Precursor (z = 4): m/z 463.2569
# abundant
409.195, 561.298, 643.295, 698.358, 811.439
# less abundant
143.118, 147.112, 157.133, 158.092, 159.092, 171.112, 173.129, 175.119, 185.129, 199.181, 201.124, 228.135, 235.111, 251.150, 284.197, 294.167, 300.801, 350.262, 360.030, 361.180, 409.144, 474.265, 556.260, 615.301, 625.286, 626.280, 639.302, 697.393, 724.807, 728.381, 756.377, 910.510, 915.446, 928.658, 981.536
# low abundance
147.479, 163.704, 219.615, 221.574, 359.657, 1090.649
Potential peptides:
1. RHDFSLLAVLHSIGER 99%
Modifications: none
Theoretical neutral mass: 1848.9959 Da
Precursor error: +1.4 ppm
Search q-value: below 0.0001
From protein: Gasdermin domain containing 1 (Predicted), isoform CRA_a (Gsdmd, A6HS22)
Position in protein: 256-271
Protein's organism: Rattus norvegicus
Residues the ladder does not order: R1-H2, G14-E15
Assigned peaks:
y6: 698.358
b3: 409.195
y5: 561.298
b5: 643.295
y7: 811.439
internal SL-28: 173.129
b6: 756.377
b5-18: 625.286
internal LA: 185.129
internal AV-28: 143.118
y1: 175.119
internal LAV: 284.197
internal AV: 171.112
y4: 474.265
internal SL: 201.124
internal LA-28: 157.133
b4: 556.260
y9: 981.536
a6: 728.381
y8: 910.510
y3: 361.180
a5: 615.301
internal LH: 251.150
b2: 294.167
y1-17: 158.092

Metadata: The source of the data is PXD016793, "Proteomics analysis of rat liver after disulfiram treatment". Material from Rattus norvegicus was analysed. Experimental condition: strain: Sprague-Dawley; material: liver; treatment: disulfiram; dose: 100 mg/kg body weight; medium: standard diet; time: 12 weeks. Proteolytic enzyme: trypsin. Spectra were acquired by HCD fragmentation; the instrument was Q Exactive.